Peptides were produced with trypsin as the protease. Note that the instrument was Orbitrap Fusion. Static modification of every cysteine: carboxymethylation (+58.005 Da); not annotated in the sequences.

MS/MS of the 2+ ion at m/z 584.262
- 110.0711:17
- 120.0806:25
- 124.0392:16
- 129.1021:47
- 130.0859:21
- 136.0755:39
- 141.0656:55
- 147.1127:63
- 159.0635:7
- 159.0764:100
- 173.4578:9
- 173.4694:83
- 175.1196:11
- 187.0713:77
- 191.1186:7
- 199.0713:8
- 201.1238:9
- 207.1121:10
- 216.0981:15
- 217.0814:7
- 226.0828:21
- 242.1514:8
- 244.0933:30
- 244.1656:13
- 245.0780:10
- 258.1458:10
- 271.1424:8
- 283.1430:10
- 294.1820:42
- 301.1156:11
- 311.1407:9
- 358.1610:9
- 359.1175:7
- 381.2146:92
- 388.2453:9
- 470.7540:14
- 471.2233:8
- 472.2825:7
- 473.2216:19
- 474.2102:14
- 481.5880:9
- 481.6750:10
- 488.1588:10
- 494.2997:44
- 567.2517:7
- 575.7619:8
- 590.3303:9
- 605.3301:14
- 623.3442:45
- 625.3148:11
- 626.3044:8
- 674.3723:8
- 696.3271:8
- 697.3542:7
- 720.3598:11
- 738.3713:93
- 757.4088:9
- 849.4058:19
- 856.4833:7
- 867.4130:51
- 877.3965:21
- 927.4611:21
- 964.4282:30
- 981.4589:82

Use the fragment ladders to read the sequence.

The uncharged mass of the precursor at m/z 584.262 (2+) is 1166.509 Da.

Stepping through the y ions from the C-terminus, beginning from water plus a proton (19.018):
y1 147.1127: +128.0949 = K
y2 294.1820: +147.0693 = F
y3 381.2146: +87.0326 = S
y4 494.2997: +113.0851 = L/I
y5 623.3442: +129.0445 = E
y6 738.3713: +115.0271 = D
y7 867.4130: +129.0417 = E
y8 981.4589: +114.0459 = N
Gap between the last y ion and the whole peptide (MH+): 186.06 = a gap consistent with A + D, or E + G

In the b series, reading runs from the N-terminus and begins at a proton (1.007):
b? 187.0713: +186.0640 = a gap consistent with W, or A + D, or E + G
b? 301.1156: +114.0443 = N

What the steps support is <gap 186.0640>NEDELSFK; they leave the rest open. Any L could be I.

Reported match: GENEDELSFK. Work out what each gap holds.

GE accounts for the 186.0640 gap (calc. 186.064).
The whole peptide comes to 1166.509 Da, against 1166.509 measured.

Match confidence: almost certain, 99%
Labelled peaks: y1 (147.11) | y2 (294.18) | y3 (381.21) | y4 (494.30) | y5 (623.34) | y6 (738.37) | y7 (867.41) | y8 (981.46) | b2 (187.07) | b3 (301.12) | y1-H2O (129.10) | y1-NH3 (130.09) | y5-H2O (605.33) | y6-H2O (720.36) | y7-H2O (849.41) | y8-NH3 (964.43) | a2 (159.08) | int LS (201.12) | int EN-CO (216.10) | int ED-CO (217.08) | int EN-H2O (226.08) | int EN (244.09) | int ED (245.08) | int DEL (358.16) | Imm-F (120.08)